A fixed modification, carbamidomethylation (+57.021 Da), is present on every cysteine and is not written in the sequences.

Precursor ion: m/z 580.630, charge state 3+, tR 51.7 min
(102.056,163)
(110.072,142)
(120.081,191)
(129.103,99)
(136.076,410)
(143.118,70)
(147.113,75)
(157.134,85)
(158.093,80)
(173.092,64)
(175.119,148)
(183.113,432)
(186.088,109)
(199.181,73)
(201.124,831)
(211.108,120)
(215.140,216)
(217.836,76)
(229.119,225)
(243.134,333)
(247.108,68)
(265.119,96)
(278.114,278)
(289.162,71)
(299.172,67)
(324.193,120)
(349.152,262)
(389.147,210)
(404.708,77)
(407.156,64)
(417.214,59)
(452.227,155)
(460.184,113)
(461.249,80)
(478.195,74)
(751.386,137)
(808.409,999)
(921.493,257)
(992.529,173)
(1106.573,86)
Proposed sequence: EVLEYNAIGGK[GG]YNR (prob. 99%)
Modifications: a diglycine remnant of ubiquitin on K11
Elemental formula: C76H118N22O25
Monoisotopic mass: 1738.8638 Da
Explained intensity: 78%
Bonds covered: 9 of 13
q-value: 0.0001
Species: Homo sapiens
Precursor neutral mass: 1738.868 Da
Order not fixed by the main ion series: E1-V2, L3-Y5, G10-K11
Peak labels: a1 102.056 | immonium Y 136.076 | y1-NH3 158.093 | y1 175.119 | int NA 186.088 | a2 201.124 | b2-H2O 211.108 | int LE-CO 215.140 | b2 229.119 | int LE 243.134 | int YN 278.114 | y2 289.162 | int NAI 299.172 | b3-H2O 324.193 | int YNA 349.152 | int EYN-H2O 389.147 | y6^2 404.708 | int EYN 407.156 | y3 452.227 | y7^2 461.249 | int EYNA 478.195 | y5 751.386 | y6 808.409 | y7 921.493 | y8 992.529 | y9 1106.573

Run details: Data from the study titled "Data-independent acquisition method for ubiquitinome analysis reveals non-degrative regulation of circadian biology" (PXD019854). Species sampled: Homo sapiens. Lysis in SDC buffer, reduction/alkylation, trypsin/LysC digestion; basic reversed-phase fractionation into 96 fractions concatenated into pools; K-ε-GG antibody diGly enrichment; nanoLC (50 cm C18) on Q Exactive HF-X, DDA Top12 HCD for library. Experimental condition: strain: U2OS; material: cells; treatment: MG132 (proteasome inhibitor); dose: 10 µM; time: 4 h; medium: DMEM with 10% fetal bovine serum; extract: diGly (K-ε-GG) antibody enrichment; fraction: pool P2. The sample was digested using trypsin. The experiment used HCD for fragmentation.